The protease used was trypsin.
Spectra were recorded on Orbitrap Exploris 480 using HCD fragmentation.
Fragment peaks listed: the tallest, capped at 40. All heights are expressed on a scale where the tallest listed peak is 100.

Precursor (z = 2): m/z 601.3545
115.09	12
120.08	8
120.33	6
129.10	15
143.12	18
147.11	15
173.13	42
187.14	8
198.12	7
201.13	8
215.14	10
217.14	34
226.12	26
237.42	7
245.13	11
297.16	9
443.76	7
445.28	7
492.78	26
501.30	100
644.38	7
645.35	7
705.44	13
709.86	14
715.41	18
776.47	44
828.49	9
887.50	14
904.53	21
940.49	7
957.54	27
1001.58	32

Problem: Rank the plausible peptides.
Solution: SLPQAFINALK (secure)

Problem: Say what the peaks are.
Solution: y1 +K 147.11, y4 +NAL 445.28, y6 +FI 705.44, y7 +A 776.47, y8 +Q 904.53, y9 +P 1001.58, y9²⁺ 501.30, b2 +SL 201.13, y1-H2O 129.10, y8-NH3 887.50, y9-NH3²⁺ 492.78, a2 173.13, internal PQ-CO 198.12, internal PQ 226.12, internal PQA 297.16, imm. F 120.08
Another precursor seems to contribute: MIELADVLAAR, charge 2, m/z 601.34; its peaks: b2 245.13, y6 644.38, y7 715.41, y8 828.49, y9 957.54